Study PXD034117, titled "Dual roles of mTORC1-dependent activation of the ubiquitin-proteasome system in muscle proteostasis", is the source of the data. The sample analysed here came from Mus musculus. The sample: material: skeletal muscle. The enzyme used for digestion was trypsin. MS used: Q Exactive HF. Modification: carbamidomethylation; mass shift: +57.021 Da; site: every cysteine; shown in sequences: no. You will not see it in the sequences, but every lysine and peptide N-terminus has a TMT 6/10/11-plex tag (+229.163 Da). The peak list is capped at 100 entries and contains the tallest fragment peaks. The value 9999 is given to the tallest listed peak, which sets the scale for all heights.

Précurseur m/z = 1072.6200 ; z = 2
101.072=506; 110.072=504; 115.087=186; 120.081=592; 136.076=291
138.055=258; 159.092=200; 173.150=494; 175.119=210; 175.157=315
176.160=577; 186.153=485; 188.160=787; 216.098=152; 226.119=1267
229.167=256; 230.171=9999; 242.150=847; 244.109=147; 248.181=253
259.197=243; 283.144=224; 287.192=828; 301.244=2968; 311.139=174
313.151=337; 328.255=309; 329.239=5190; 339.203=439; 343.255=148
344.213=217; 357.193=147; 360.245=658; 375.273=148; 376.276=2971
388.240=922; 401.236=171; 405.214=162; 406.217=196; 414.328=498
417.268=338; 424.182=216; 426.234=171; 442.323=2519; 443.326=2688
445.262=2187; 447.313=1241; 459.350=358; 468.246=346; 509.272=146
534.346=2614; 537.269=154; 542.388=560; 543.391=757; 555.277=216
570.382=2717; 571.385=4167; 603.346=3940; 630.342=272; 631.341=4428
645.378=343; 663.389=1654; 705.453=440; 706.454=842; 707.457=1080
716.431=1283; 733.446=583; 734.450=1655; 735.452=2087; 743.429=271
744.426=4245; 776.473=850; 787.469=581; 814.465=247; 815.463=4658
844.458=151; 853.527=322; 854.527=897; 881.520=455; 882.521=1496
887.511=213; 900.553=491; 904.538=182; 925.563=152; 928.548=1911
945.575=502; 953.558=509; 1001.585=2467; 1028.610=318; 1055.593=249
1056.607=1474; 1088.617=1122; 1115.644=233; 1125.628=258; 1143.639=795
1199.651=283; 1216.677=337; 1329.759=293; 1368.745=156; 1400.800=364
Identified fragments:
y1 +K 376.276
y2 +A 447.313
y3 +S 534.346
y4 +E 663.389
y5 +I 776.473
y6 +Q 904.538
y7 +P 1001.585
y8 +S 1088.617
y9 +Q 1216.677
y10 +L 1329.759
y11 +A 1400.800
b1 +G 287.192
b2 +T 388.240
b3 +G 445.262
b4 +W 631.341
b5 +L 744.426
b6 +A 815.463
b7 +L 928.548
b8 +Q 1056.607
b9 +S 1143.639
b11 +PQ 1368.745
y4-H2O 645.378
y6-NH3 887.511
y9-NH3 1199.651
b9-H2O 1125.628
a1 259.197
a2 360.245
a3 417.268
a4 603.346
a5 716.431
a6 787.469
a7 900.553
a8 1028.610
a9 1115.644
internal QSP 313.151
internal PQI 339.203
internal GWL 357.193
internal LQSP 426.234
internal PQIE 468.246
internal PQIES 555.277
imm. Q 101.072
imm. W 159.092
tag ion 230.171
Peptide call: GTGWLALQSPQIESAK
Est. probability: 0.90
Elemental formula: C91[13C]8H160N22[15N]2O28 | Calculated mass: 2143.2043 Da | Mass error: +9.9 ppm | From protein: Nebulin-related-anchoring protein (Nrap, Q80XB4) | Protein's organism: Mus musculus